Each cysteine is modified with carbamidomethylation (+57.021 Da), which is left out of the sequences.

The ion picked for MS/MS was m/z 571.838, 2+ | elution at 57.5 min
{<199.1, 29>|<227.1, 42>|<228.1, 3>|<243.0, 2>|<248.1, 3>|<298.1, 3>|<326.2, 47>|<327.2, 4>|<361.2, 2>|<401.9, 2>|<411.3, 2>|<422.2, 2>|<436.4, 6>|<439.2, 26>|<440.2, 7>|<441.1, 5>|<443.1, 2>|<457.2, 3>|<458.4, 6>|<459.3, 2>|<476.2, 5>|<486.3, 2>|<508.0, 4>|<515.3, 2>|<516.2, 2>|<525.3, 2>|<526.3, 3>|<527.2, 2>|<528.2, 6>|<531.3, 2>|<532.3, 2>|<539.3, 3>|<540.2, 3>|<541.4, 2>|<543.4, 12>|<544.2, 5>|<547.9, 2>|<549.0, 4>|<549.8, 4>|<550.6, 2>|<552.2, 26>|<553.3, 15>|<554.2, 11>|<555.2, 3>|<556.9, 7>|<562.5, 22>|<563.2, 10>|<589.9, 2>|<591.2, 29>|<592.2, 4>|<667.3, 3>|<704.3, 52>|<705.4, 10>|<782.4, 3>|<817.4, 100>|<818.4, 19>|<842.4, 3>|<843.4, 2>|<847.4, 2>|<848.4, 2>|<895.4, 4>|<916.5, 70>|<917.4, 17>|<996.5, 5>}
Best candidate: [+26.0157]-SLVLLDDLTK (likely, 80%)
Fragment matches:
m/z 248.1: y2 +TK
m/z 361.2: y3 +L
m/z 476.2: y4 +D
m/z 591.2: y5 +D
m/z 704.3: y6 +L
m/z 817.4: y7 +L
m/z 916.5: y8 +V
m/z 515.3: y9(2+) +L
m/z 227.1: b2 +[+26.0157]-SL
m/z 326.2: b3 +V
m/z 439.2: b4 +L
m/z 552.2: b5 +L
m/z 667.3: b6 +D
m/z 782.4: b7 +D
m/z 895.4: b8 +L
m/z 996.5: b9 +T
m/z 199.1: a2
m/z 298.1: a3
m/z 411.3: a4
m/z 440.2: b4 isotope
m/z 592.2: y5 isotope
m/z 705.4: y6 isotope
m/z 818.4: y7 isotope
m/z 917.4: y8 isotope

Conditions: Recorded for this sample: run type: standard; material: synthetic tryptic peptide pool. Measured on Orbitrap Fusion ETD (CID). MS2 resolution: low (0.5 m/z tolerance). No biological sample was used; the peptides were synthesised.